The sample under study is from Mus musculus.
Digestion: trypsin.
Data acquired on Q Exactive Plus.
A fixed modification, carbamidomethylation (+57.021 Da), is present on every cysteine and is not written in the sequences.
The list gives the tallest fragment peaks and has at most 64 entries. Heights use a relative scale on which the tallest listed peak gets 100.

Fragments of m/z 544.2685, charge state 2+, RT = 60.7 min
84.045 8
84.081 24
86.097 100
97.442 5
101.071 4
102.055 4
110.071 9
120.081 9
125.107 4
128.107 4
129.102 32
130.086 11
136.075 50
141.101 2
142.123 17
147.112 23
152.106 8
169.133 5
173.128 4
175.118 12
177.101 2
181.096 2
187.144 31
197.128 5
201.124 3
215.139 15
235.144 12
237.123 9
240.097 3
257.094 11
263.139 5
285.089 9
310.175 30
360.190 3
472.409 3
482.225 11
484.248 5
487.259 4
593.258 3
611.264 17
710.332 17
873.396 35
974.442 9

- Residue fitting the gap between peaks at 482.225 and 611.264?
  With a residue mass of 129.043, glutamate (E) matches the gap of 129.039.

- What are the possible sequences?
  LTYVEGDYK (very high, 99%)

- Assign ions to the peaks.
  imm(L/I) 86.097, imm(Y) 136.075, y7 873.396, y1-H2O 129.102, a2 187.144, y2 310.175, imm(K-NH3) 84.081, y1 147.112, y6 710.332, y5 611.264, b2 215.139, YV-CO internal 235.144, y4 482.225, y1-NH3 130.086, y8 974.442, imm(E-H2O) 84.045, b2-H2O 197.128, YV internal 263.139, imm(E) 102.055, b3-H2O 360.190, y5-H2O 593.258